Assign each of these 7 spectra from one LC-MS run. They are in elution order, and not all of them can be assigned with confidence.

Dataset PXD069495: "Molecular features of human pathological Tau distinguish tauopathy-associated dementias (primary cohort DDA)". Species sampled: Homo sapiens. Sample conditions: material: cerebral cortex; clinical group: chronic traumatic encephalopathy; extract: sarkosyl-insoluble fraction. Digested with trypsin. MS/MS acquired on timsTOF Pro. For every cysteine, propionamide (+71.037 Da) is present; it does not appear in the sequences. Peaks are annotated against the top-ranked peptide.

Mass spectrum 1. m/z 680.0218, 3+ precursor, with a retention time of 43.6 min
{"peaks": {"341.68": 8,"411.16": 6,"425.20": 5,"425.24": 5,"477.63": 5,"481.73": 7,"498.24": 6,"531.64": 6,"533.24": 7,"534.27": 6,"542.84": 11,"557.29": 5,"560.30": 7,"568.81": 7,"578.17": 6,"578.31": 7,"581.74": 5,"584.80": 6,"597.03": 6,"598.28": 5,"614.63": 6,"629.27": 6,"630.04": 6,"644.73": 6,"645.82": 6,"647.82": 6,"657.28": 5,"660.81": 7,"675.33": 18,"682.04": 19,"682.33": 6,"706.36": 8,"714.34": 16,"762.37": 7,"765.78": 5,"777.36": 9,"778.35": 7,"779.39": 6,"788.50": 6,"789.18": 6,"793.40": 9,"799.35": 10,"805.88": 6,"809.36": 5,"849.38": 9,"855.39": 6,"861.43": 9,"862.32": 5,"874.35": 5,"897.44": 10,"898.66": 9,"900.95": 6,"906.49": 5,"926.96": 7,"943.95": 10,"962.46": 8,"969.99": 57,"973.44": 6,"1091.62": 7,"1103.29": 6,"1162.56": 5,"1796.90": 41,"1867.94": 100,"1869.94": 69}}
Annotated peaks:
560.30  y5
675.33  y6 +D
849.38  y7 +C
425.20  y7 2+
962.46  y8 +L
481.73  y8 2+
1162.56  y10 +SL
645.82  y11 2+ +Q
714.34  y12 2+ +H
1796.90  y16
1867.94  y17 +A
969.99  y18 2+ +A
762.37  y13-NH3 2+
861.43  y15-H2O 2+
Candidates:
1. VAAGAQIHQSLLCDNAEVK | confident, 99%
Chemical formula: C86H144N26O29S
From protein: Translation initiation factor eIF2B subunit epsilon (EIF2B5, Q13144)
Residues whose order the peaks leave open: G4-I7, S10-L11, N15-K19

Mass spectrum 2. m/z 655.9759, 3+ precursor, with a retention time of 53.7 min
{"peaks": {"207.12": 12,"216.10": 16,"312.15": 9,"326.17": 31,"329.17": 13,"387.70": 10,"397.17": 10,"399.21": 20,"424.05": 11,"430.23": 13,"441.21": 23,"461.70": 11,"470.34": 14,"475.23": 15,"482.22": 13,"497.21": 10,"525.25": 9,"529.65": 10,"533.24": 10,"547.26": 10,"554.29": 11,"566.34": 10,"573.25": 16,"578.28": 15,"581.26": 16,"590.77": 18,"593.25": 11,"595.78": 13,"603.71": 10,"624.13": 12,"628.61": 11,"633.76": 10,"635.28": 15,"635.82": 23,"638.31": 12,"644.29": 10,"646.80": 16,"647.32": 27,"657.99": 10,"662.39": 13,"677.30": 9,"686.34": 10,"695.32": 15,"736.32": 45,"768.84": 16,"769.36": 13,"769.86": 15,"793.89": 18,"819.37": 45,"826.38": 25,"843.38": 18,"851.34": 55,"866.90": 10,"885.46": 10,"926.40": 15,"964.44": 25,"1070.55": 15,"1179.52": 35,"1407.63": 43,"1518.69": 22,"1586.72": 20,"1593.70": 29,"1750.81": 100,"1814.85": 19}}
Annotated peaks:
399.21  y3 +HSR
573.25  y4 +C
736.32  y5 +Y
851.34  y6 +D
964.44  y7 +L
533.24  y8 2+ +T
1179.52  y10 +GG
646.80  y11 2+ +L
1407.63  y12 +D
768.84  y13 2+ +E
819.37  y14 2+ +T
1750.81  y15 +L
216.10  b2 +SQ
430.23  b4 +LT
581.26  y10-H2O 2+
695.32  y12-H2O 2+
1518.69  y13-H2O
866.90  y15-H2O 2+
312.15  b3-NH3
769.36  b7-H2O
826.38  b8-H2O
Candidates:
1. SQLTEDLGGTLDYCHSR | confident, 99%
Chemical formula: C81H128N24O31S
From protein: Guanine nucleotide exchange factor DBS (MCF2L, O15068)
Residues whose order the peaks leave open: S1-Q2, H15-R17

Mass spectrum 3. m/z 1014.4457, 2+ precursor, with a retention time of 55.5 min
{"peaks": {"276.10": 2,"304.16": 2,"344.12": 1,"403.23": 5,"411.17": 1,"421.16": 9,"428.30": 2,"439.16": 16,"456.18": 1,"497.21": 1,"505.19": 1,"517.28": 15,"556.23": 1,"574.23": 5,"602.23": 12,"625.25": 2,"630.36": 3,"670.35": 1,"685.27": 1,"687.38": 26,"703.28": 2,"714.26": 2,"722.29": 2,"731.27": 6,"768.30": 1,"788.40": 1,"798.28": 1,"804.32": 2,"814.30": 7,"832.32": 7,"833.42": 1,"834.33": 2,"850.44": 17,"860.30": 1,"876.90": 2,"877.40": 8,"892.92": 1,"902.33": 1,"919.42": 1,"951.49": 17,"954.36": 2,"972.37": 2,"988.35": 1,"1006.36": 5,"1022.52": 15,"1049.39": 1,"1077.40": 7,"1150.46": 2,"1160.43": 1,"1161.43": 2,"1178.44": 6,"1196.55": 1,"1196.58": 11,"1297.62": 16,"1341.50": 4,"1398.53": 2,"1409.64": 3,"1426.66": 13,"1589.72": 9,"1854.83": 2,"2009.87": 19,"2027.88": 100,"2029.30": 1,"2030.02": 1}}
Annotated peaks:
304.16  y2 +ER
403.23  y3 +V
517.28  y4 +N
630.36  y5 +L
687.38  y6 +G
850.44  y7 +Y
951.49  y8 +T
1022.52  y9 +A
1196.58  y10 +C
1297.62  y11 +T
1426.66  y12 +E
1589.72  y13 +Y
876.90  y14 2+ +Y
276.10  b2 +CT
439.16  b3 +Y
602.23  b4 +Y
731.27  b5 +E
832.32  b6 +T
1006.36  b7 +C
1077.40  b8 +A
1178.44  b9 +T
1341.50  b10 +Y
1398.53  b11 +G
670.35  y6-NH3
833.42  y7-NH3
1409.64  y12-NH3
421.16  b3-H2O
814.30  b6-H2O
988.35  b7-H2O
1160.43  b9-H2O
411.17  a3
574.23  a4
703.28  a5
804.32  a6
1150.46  a9
2027.88  parent
456.18  int YYE
Candidates:
1. CTYYETCATYGLNVER | confident, 99%
Chemical formula: C87H130N22O30S2
Residues whose order the peaks leave open: C1-T2, E15-R16

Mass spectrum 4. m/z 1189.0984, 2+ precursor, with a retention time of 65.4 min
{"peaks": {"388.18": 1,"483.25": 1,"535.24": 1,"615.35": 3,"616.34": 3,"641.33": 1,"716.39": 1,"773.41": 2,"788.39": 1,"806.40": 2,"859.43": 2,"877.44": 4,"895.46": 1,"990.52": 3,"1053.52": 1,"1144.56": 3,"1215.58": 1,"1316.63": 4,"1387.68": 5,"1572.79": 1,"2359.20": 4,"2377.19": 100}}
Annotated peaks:
615.35  y5
716.39  y6 +T
773.41  y7 +G
1144.56  y11
1215.58  y12 +A
1316.63  y13 +T
1387.68  y14 +A
895.46  y18 2+
1053.52  y22 2+
806.40  b9
877.44  b10 +A
990.52  b11 +I
483.25  b6-H2O
641.33  b8-H2O
788.39  b9-H2O
859.43  b10-H2O
2377.19  parent
Candidates:
1. SALSAASAFAIATAGANEGTPNKEK | probable, 90%
Chemical formula: C101H165N29O37
From protein: Ras-specific guanine nucleotide-releasing factor 1 (RASGRF1, Q13972)
Residues whose order the peaks leave open: S1-L3, S4-S7, A8-F9, G15-E18, P21-K25

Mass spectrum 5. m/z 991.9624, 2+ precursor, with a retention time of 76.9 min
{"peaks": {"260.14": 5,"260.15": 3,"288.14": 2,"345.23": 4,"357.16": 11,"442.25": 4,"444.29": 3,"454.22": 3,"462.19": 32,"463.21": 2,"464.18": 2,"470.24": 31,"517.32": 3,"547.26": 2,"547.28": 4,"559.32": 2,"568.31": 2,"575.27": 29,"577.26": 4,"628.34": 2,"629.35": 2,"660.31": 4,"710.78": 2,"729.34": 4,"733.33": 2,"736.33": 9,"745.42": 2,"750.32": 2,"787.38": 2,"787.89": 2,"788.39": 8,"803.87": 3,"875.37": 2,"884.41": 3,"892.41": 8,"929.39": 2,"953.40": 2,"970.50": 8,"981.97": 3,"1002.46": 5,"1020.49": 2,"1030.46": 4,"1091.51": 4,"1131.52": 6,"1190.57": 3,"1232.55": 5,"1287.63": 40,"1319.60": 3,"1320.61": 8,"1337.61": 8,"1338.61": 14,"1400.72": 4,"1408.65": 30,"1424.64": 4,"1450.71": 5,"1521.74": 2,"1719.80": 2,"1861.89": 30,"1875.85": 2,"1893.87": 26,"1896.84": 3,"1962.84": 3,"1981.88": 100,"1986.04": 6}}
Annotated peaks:
1408.65  y12
1521.74  y13 +L
288.14  b2 +TW
462.19  b3 +C
575.27  b4 +L
260.14  a2
547.28  a4
Candidates:
1. TWCLPADWGDLQTYSR | possible, 55%

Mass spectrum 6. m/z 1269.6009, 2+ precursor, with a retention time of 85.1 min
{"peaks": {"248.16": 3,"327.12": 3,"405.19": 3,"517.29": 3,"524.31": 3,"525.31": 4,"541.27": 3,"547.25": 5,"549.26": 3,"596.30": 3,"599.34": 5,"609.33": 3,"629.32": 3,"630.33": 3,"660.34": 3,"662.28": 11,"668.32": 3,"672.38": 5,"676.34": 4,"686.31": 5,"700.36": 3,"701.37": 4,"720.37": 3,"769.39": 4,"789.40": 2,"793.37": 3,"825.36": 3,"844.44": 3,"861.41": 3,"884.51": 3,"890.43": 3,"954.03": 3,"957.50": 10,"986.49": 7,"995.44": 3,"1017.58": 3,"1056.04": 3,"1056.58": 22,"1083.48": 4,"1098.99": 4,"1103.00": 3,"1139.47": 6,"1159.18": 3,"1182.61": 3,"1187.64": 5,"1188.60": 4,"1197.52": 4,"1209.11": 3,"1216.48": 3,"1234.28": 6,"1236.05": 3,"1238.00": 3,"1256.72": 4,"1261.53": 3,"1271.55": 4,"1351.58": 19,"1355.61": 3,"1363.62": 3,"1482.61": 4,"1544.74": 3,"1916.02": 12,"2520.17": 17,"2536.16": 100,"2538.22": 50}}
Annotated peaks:
547.25  y4
662.28  y5 +D
825.36  y6 +Y
995.44  y8 +GI
1351.58  y12
1482.61  y13 +M
1098.99  y20 2+
629.32  b5
700.36  b6 +A
844.44  b8 +SG
957.50  b9 +I
1056.58  b10 +V
769.39  b7-H2O
Candidates:
1. VLECLASGIVMPDGSGIYDPCEK | confident, 99%
Chemical formula: C109H176N26O37S3
From protein: Interleukin enhancer-binding factor 3 (ILF3, Q12906)
Residues whose order the peaks leave open: V1-E3, C4-L5, S7-G8, P12-S15, G16-I17, P20-K23

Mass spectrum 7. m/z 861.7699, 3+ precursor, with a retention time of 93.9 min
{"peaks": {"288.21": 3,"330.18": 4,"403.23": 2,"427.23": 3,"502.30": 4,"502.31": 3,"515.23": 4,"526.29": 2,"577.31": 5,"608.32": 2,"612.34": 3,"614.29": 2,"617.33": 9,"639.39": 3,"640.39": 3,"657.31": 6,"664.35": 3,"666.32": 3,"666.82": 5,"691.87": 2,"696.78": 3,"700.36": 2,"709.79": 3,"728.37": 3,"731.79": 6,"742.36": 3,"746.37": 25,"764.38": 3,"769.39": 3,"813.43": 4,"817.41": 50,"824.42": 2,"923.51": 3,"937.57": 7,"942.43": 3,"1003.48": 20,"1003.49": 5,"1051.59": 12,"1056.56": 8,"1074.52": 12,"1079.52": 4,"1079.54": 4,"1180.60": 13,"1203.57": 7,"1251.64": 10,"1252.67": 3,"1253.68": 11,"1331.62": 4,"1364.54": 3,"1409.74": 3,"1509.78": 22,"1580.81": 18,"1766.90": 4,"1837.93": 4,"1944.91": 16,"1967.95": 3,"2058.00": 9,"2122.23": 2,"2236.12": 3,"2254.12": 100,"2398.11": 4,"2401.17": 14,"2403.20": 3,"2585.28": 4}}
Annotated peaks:
817.41  y6
1003.49  y7 +W
1837.93  y15
2236.12  y19
746.37  b7
1580.81  b15
1766.90  b16 +W
728.37  b7-H2O
Candidates:
1. SM[Oxidation]LKQAAPPIELDAVWEDIRER | possible, 60%